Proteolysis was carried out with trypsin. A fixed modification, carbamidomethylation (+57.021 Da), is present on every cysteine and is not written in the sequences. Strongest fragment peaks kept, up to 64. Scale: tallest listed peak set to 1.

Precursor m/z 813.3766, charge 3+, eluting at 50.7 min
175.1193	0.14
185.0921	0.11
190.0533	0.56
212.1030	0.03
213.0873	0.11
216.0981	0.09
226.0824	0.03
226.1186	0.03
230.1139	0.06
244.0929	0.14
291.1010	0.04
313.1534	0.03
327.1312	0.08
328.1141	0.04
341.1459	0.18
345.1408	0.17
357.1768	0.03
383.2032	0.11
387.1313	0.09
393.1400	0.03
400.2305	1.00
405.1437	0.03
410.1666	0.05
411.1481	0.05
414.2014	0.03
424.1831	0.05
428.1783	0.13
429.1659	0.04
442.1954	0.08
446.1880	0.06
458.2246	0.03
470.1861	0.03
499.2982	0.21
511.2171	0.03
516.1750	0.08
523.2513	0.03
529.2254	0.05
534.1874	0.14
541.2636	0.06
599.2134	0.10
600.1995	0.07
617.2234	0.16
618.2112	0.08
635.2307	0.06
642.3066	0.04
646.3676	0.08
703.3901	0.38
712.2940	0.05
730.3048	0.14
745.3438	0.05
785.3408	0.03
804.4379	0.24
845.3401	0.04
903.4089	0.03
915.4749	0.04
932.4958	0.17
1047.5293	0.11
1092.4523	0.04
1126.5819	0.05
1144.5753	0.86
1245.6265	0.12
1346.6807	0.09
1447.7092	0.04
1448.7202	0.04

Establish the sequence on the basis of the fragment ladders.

The neutral mass calculated from the precursor m/z 813.3766 and charge 3+ is 2437.108 Da.

Starting from water plus a proton (19.018), the y series reads from the C-terminus:
y1 175.1193: +156.1015 = R
y3 400.2305: +225.1112 = perhaps P + Q (order unknown)
y4 499.2982: +99.0677 = V
y5 646.3676: +147.0694 = F
y6 703.3901: +57.0225 = G
y7 804.4379: +101.0478 = T
y8 932.4958: +128.0579 = Q
y9 1047.5293: +115.0335 = D
y10 1144.5753: +97.0460 = P
y11 1245.6265: +101.0512 = T
y12 1346.6807: +101.0542 = T
y13 1447.7092: +101.0285 = T
Intact peptide (MH+) less the final y ion: 990.41 = an open gap

The b ions, taken from the N-terminus, build up from a proton (1.007):
b1 190.0533: +189.0460 = M(+15.99) with the terminal +42.01
b2 291.1010: +101.0477 = T
b3 405.1437: +114.0427 = N
b4 534.1874: +129.0437 = E
b5 635.2307: +101.0433 = T
b? 1092.4523: +457.2216 = an open gap

b 635.2307 plus y 1447.7092 differs from the neutral mass plus two protons by 356.18 = an open gap

Reading, N- to C-terminus: [Acetyl]-M[Oxidation]TNET<gap 356.18>TTTPDQTGFV<gap 225.1112>R (unresolved stretches are given as masses).

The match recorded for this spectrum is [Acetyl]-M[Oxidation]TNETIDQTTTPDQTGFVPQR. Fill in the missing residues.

356.18 Da is IDQ, whose residues add up to 356.170.
225.1112 Da is PQ, whose residues add up to 225.111.
Peptide mass: 2437.107 Da (calculated).

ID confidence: almost certain
What each peak is: y1 at 175.1193; y3 at 400.2305; y4 at 499.2982; y5 at 646.3676; y6 at 703.3901; y7 at 804.4379; y8 at 932.4958; y9 at 1047.5293; y10 at 1144.5753; y11 at 1245.6265; y12 at 1346.6807; y13 at 1447.7092; b1 at 190.0533; b2 at 291.1010; b3 at 405.1437; b4 at 534.1874; b5 at 635.2307; b9 at 1092.4523; y3-NH3 at 383.2032; y8-NH3 at 915.4749; b3-CH4SO at 341.1459; b3-H2O at 387.1313; b4-CH4SO at 470.1861; b4-H2O at 516.1750; b5-H2O at 617.2234; b5-NH3 at 618.2112; b6-H2O at 730.3048; b7-H2O at 845.3401; PD-CO internal at 185.0921; QT-H2O internal at 212.1030; PD internal at 213.0873; TN internal at 216.0981; NE-H2O internal at 226.0824; PQ internal at 226.1186; QT internal at 230.1139; NE internal at 244.0929; TNE-H2O internal at 327.1312; TNE internal at 345.1408; IDQ internal at 357.1768; TPDQ internal at 442.1954; TNET internal at 446.1880; NETI internal at 458.2246; y13 13C at 1448.7202